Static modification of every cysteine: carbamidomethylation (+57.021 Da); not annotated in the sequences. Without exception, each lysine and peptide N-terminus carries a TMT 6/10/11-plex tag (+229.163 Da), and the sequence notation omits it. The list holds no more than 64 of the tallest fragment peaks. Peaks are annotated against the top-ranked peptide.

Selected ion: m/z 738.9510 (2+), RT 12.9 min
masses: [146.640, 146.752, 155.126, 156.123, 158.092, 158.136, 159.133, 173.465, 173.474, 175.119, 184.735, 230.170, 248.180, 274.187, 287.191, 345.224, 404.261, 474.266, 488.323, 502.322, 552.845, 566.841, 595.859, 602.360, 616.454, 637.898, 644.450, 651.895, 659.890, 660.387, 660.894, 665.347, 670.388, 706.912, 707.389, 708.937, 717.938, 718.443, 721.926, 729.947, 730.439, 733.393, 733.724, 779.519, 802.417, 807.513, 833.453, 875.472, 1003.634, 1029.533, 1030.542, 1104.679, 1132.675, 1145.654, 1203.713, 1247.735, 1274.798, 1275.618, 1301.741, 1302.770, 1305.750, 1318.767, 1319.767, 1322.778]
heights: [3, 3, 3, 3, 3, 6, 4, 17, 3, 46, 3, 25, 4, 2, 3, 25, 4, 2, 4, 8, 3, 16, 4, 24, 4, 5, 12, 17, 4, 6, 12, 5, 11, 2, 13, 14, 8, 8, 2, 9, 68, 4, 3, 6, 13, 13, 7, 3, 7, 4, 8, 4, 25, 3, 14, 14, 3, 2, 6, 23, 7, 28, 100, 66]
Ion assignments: 175.119 -> y1 +R | 274.187 -> y2 +V | 345.224 -> y3 +A | 474.266 -> y4 +E | 670.388 -> y6 +PV | 833.453 -> y7 +Y | 595.859 -> y8++ +K | 287.191 -> b1 +G | 644.450 -> b2 +K | 807.513 -> b3 +Y | 1003.634 -> b5 +PV | 502.322 -> b5++ | 1132.675 -> b6 +E | 566.841 -> b6++ | 1203.713 -> b7 +A | 602.360 -> b7++ | 651.895 -> b8++ +V | 158.092 -> y1-NH3 | 616.454 -> a2 | 779.519 -> a3 | 1104.679 -> a6 | 729.947 -> precursor-H2O++ | 730.439 -> precursor-NH3++ | 230.170 -> cleaved tag
Candidate peptides: {"GKYPVEAVR": "near certain"}
Mods: only the fixed ones; Calculated monoisotopic mass: 1475.8866 Da; Intensity explained: 45%; Precursor neutral mass: 1475.887 Da; Order taken from the database: P4-V5

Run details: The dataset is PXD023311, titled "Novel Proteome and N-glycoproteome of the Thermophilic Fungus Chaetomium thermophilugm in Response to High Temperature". In terms of species, the sample is from Thermochaetoides thermophila. Conditions of this sample: strain: CGMCC 3.17990; material: mycelium; medium: CCM medium; time: 3 days growth; temperature: 30, 50 and 55 °C mixed in one TMT set; fraction: 15. enzyme=trypsin. Mass spectrometer: Q Exactive Plus. Fragmentation method: HCD.